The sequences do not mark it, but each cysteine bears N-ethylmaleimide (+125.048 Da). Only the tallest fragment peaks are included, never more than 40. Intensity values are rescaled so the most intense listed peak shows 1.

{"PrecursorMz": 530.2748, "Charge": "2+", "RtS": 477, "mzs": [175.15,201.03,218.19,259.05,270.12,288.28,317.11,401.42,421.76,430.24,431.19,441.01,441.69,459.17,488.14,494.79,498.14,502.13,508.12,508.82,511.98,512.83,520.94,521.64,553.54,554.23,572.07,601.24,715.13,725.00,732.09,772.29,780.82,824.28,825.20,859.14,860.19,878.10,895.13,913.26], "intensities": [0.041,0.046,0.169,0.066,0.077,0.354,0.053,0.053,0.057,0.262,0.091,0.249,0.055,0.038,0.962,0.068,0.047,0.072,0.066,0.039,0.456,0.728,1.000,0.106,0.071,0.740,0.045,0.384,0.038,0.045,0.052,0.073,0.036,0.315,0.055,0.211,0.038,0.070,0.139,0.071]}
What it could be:
- EASGNIGNVAK, near certain
Modified residues: none; Error: -0.6 ppm; Share of listed intensity explained: 67%; Bonds covered: 5 of 10; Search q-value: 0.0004; Observed mass: 1058.535 Da; Order taken from the database: E1-A2, G4-N5, G7-V9, A10-K11
Peak identities: y2 at 218.19 | b3-H2O at 270.12 | b3 at 288.28 | y9++ at 430.24 | b5-H2O at 441.01 | b5 at 459.17 | y5 at 488.14 | parent-H2O++ at 520.94 | b6-H2O at 554.23 | b6 at 572.07 | y6 at 601.24 | y8 at 772.29 | b9-H2O at 824.28 | y9 at 859.14 | y9 M+1 at 860.19 | b10-H2O at 895.13

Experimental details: The protease here was trypsin. These are CID spectra acquired on Orbitrap Fusion Lumos. The fragment scans are low resolution (about ±0.5 m/z).